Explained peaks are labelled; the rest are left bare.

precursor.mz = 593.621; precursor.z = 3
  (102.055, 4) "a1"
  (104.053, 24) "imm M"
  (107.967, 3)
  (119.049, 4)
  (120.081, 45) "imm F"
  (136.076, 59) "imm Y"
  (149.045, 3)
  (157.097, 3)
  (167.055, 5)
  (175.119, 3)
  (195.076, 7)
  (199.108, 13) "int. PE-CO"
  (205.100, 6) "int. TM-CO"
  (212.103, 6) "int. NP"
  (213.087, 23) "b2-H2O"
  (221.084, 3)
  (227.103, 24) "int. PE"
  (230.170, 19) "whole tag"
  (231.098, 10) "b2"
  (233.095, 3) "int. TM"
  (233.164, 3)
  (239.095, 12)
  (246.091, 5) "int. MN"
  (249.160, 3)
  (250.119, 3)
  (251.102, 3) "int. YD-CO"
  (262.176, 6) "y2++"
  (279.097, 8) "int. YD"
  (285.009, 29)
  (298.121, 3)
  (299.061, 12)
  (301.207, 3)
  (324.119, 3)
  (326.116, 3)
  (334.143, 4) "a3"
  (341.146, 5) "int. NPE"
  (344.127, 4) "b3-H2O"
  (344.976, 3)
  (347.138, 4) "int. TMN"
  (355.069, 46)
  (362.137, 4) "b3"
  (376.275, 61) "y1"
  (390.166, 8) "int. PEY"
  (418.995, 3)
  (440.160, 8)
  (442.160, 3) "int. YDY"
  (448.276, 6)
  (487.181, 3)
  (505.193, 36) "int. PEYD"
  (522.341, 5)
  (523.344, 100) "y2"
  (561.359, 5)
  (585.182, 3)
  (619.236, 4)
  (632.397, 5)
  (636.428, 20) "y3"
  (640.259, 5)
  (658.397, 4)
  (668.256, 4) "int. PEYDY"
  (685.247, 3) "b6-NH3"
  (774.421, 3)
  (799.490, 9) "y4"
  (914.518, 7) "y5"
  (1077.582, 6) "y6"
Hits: {"(+42.01)-STMNPEYDYLFK(+229.16)": 0.99}
Elemental formula: C79[13C]4H120N15[15N]O25S
Intensity explained: 72%
Bond coverage: 8 of 11
Protein match: Rab-1 (L7RUN6)
Protein positions: 2-13
Order not shown by the fragments: S1-T2, N4-E6

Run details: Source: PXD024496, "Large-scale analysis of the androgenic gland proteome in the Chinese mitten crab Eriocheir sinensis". Material from Eriocheir sinensis was analysed. Sample conditions: material: androgenic gland. enzyme=trypsin. The measurements used Q Exactive HF as the mass spectrometer and HCD for fragmentation.